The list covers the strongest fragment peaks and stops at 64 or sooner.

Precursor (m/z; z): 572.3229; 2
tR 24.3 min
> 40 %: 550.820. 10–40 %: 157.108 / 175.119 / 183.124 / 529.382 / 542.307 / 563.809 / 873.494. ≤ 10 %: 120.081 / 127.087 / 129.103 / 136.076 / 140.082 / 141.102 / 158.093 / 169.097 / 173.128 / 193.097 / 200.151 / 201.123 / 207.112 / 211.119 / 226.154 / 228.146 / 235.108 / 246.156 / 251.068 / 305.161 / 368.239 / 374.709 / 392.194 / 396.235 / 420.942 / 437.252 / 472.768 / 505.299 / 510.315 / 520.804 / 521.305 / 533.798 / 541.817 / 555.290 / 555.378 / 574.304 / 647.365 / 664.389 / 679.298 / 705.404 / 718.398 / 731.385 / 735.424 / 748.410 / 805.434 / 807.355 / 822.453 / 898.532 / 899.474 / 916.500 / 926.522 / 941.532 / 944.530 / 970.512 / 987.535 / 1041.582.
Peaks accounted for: 120.081 -> imm(F), 157.108 -> y1-H2O, 158.093 -> y1-NH3, 175.119 -> y1, 200.151 -> a2, 211.119 -> b2-NH3, 228.146 -> b2, 305.161 -> y2-NH3, 368.239 -> a4, 374.709 -> y6 2+, 392.194 -> y3-NH3, 396.235 -> b4, 437.252 -> internal PAPK[+43.0058], 563.809 -> prec-NH3 2+, 647.365 -> b6-NH3, 664.389 -> b6, 718.398 -> b7-NH3, 731.385 -> y6-NH3, 735.424 -> b7, 748.410 -> y6, 805.434 -> b8-NH3, 822.453 -> b8, 899.474 -> y8-NH3, 916.500 -> y8, 970.512 -> y9-NH3, 987.535 -> y9
ID: RAPAPK[+43.0058]ASFR (90%)
PTMs: carbamylation on K6; Formula: C50H82N18O13; Monoisotopic mass: 1142.6309 Da; Precursor error: +0.3 ppm; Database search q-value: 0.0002; Protein match: Adrenodoxin reductase (PTSG_00696, F2TX79); Residues: 203-212; Measured neutral mass: 1142.631 Da; Order not shown by the fragments: P3-A4, P5-K6

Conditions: Digestion was done with trypsin.